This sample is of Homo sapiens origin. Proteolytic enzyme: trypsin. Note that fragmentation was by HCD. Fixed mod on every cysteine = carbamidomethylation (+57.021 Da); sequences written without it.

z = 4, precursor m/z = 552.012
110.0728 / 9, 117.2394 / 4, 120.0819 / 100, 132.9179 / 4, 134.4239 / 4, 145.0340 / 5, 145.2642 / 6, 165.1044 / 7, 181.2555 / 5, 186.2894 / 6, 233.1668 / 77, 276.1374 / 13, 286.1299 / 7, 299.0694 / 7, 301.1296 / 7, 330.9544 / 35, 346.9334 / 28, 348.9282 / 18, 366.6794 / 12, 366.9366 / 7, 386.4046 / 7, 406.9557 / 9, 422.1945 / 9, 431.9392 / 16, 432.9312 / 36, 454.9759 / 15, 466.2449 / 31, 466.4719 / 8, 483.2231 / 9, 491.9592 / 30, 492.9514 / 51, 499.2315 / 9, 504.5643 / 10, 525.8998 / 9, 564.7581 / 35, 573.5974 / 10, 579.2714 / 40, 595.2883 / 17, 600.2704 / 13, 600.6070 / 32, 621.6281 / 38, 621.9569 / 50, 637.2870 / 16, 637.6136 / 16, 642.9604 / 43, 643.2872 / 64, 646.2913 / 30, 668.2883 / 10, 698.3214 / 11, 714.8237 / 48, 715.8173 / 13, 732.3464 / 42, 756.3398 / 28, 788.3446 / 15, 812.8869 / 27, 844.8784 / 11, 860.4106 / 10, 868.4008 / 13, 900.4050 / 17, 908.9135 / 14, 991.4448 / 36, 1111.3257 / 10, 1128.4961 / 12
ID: LFQQIM(+15.99)HYHMQHEQYR (99%)
PTMs: oxidation on M6 | Chemical formula: C98H141N29O26S2 | Calculated monoisotopic mass: 2204.0044 Da | Intensity explained: 47% | From protein: Vacuolar protein sorting-associated protein 11 homolog (VPS11, Q9H270) | Location: 688-703 | Precursor neutral mass: 2204.019 Da
Peak labels:
110.0728 / 9 immonium H, 117.2394 / 4 ?, 120.0819 / 100 immonium F, 132.9179 / 4 ?, 134.4239 / 4 ?, 145.0340 / 5 ?, 145.2642 / 6 ?, 165.1044 / 7 ?, 181.2555 / 5 ?, 186.2894 / 6 ?, 233.1668 / 77 a2, 276.1374 / 13 FQ internal, 286.1299 / 7 ?, 299.0694 / 7 ?, 301.1296 / 7 HY internal, 330.9544 / 35 ?, 346.9334 / 28 ?, 348.9282 / 18 ?, 366.6794 / 12 y5 2+, 366.9366 / 7 ?, 386.4046 / 7 ?, 406.9557 / 9 ?, 422.1945 / 9 y6-NH3 2+, 431.9392 / 16 ?, 432.9312 / 36 ?, 454.9759 / 15 ?, 466.2449 / 31 y3, 466.4719 / 8 ?, 483.2231 / 9 ?, 491.9592 / 30 ?, 492.9514 / 51 ?, 499.2315 / 9 ?, 504.5643 / 10 ?, 525.8998 / 9 y11 3+, 564.7581 / 35 y8 2+, 573.5974 / 10 ?, 579.2714 / 40 ?, 595.2883 / 17 y4, 600.2704 / 13 ?, 600.6070 / 32 ?, 621.6281 / 38 ?, 621.9569 / 50 ?, 637.2870 / 16 y9-H2O 2+, 637.6136 / 16 ?, 642.9604 / 43 ?, 643.2872 / 64 ?, 646.2913 / 30 y9 2+, 668.2883 / 10 ?, 698.3214 / 11 ?, 714.8237 / 48 y10 2+, 715.8173 / 13 ?, 732.3464 / 42 y5, 756.3398 / 28 y11-CH4SO 2+, 788.3446 / 15 y11 2+, 812.8869 / 27 y12-CH4SO 2+, 844.8784 / 11 y12 2+, 860.4106 / 10 y6, 868.4008 / 13 ?, 900.4050 / 17 y13-NH3 2+, 908.9135 / 14 y13 2+, 991.4448 / 36 y7, 1111.3257 / 10 ?, 1128.4961 / 12 y8